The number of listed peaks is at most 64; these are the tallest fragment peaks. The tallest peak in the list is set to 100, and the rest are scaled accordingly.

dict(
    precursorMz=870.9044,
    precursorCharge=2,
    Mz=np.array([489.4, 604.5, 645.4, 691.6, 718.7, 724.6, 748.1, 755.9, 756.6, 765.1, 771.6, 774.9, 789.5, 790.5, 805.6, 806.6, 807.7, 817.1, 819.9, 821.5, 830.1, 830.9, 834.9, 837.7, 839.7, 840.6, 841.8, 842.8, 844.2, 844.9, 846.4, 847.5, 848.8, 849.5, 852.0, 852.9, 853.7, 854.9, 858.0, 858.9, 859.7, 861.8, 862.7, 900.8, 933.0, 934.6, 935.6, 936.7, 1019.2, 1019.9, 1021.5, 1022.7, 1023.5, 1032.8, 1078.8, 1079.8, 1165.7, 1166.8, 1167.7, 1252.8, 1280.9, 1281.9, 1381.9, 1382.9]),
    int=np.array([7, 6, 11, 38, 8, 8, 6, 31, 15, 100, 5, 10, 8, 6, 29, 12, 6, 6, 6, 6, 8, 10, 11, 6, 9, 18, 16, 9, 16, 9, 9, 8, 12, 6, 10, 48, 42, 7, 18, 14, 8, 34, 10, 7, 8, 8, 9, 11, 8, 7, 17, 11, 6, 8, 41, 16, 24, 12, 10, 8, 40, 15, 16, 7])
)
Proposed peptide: VLFTN[Deamidated]SGSESNDSQVR [very likely]
Chemical formula: C71H113N21O30
Calculated mass: 1739.7962 Da
Cleavages seen: 12 of 15
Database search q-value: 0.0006
Neutral mass: 1739.794 Da
Order not shown by the fragments: S13-R16
Labelled peaks: 489.4 -> y4, 604.5 -> y5, 718.7 -> y6, 805.6 -> y7, 934.6 -> y8, 1021.5 -> y9, 1078.8 -> y10, 1165.7 -> y11, 1280.9 -> y12, 1381.9 -> y13, 691.6 -> y13^2, 765.1 -> y14^2, 821.5 -> y15^2, 936.7 -> b9, 1252.8 -> b12, 645.4 -> b6-18, 789.5 -> b8-18, 861.8 -> precursor-18^2, 806.6 -> y7+i, 1079.8 -> y10+i, 1166.8 -> y11+i, 1281.9 -> y12+i, 1382.9 -> y13+i

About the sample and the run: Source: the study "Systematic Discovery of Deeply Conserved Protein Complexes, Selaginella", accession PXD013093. The sample analysed here came from Selaginella moellendorffii. Recorded for this sample: run type: fraction series; material: green tissue; extract: native protein extract, size exclusion chromatography; fraction: SEC fraction 26. Digestion enzyme: trypsin. Which instrument? Orbitrap Fusion Lumos. Low-resolution MS/MS; allow 0.5 m/z on fragment masses.